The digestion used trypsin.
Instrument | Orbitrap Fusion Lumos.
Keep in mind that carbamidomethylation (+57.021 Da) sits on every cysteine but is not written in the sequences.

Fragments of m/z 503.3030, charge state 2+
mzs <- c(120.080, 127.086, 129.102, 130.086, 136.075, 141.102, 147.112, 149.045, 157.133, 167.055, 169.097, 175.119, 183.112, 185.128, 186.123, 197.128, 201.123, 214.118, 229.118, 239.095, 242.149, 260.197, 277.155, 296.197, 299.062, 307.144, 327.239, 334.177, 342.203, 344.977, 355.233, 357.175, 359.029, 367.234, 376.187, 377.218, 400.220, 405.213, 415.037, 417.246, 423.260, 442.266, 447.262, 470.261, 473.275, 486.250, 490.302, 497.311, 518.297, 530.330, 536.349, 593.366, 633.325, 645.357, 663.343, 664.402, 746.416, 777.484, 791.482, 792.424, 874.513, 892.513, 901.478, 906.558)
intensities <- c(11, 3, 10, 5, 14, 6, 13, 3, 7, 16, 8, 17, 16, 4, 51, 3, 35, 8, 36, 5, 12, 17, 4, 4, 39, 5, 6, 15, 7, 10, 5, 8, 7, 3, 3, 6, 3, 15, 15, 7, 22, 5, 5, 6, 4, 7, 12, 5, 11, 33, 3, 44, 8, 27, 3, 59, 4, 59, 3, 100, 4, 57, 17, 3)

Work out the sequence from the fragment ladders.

The neutral mass calculated from the precursor m/z 503.3030 and charge 2+ is 1004.591 Da.

Here is the y series, read from the C-terminus and starting from water plus a proton (19.018):
y1 147.112: +128.094 = K
y2 260.197: +113.085 = L/I
y3 423.260: +163.063 = Y
y4 536.349: +113.089 = L/I
y5 593.366: +57.017 = G
y6 664.402: +71.036 = A
y7 777.484: +113.082 = L/I
y8 892.513: +115.029 = D
The last y ion falls 113.09 short of MH+, which corresponds to L/I

In the b series, reading runs from the N-terminus and begins at a proton (1.007):
b2 229.118: +228.111 = a gap that fits D + L/I, or E + V, or M + P (order open)
b3 342.203: +113.085 = L/I
b 470.261: +128.058 = a gap that fits Q, or A + G (order open)

So the match is LDLAGLYLK, and its mass works out to 1004.591 Da. These steps cannot tell L from I.

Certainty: 0.99
Ions assigned:
664.40 y6
777.48 y7
892.51 y8
593.37 y5
229.12 b2
201.12 a2
423.26 y3
260.20 y2
334.18 internal-GLY
405.21 internal-AGLY
136.08 Y immonium
147.11 y1
242.15 internal-LAG
129.10 y1-H2O
357.18 internal-DLAG
157.13 internal-LA-CO
342.20 b3
470.26 b5
442.27 a5
355.23 internal-LAGL
447.26 internal-GLYL
130.09 y1-NH3
277.16 internal-LY
185.13 internal-LA
536.35 y4